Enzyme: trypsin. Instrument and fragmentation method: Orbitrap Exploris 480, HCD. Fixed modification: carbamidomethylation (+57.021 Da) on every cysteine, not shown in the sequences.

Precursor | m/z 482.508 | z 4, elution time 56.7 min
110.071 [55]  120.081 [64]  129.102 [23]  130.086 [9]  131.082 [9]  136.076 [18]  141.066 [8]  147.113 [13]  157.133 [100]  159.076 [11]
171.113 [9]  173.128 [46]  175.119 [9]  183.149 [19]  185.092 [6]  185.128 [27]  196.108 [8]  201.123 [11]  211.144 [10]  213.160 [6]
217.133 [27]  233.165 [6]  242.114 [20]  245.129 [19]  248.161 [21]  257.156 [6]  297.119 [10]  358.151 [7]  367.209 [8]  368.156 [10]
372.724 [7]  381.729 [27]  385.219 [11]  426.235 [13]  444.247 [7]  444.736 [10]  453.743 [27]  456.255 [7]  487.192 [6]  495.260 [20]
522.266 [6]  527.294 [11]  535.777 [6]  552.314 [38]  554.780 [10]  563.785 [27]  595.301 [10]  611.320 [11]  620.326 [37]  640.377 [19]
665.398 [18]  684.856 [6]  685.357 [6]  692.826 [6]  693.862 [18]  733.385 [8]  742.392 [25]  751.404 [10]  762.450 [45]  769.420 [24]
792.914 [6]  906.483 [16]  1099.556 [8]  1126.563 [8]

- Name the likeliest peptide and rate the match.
  ALGTTPFLGYHELAAHTK (secure)

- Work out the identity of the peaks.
  110.071 Imm-H, 120.081 Imm-F, 129.102 y1-18, 130.086 y1-17, 131.082 internal GT-28, 136.076 Imm-Y, 141.066 internal GT-18, 147.113 y1, 157.133 a2, 159.076 internal GT, 171.113 internal LG, 185.128 b2, 217.133 internal PF-28, 245.129 internal PF, 248.161 y2, 358.151 internal GYH, 367.209 y3-18, 385.219 y3, 426.235 b5-18, 444.247 b5, 444.736 y8-18(2+), 453.743 y8(2+), 456.255 y4, 487.192 internal GYHE, 495.260 y13(3+), 527.294 y5, 554.780 y10-18(2+), 563.785 y10(2+), 611.320 y11-18(2+), 620.326 y11(2+), 640.377 y6, 684.856 y12-18(2+), 685.357 y12-18(2+)+i, 693.862 y12(2+), 733.385 y13-18(2+), 742.392 y13(2+), 751.404 y7-18, 769.420 y7, 792.914 y14(2+), 906.483 y8, 1126.563 y10

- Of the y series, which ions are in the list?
  y1, y2, y3, y4, y5, y6, y7, y8, y10, y11, y12, y13 and y14.

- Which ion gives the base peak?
  Peak at m/z 157.133, assigned a2: the first 2 residues (AL), charge 1+, minus CO.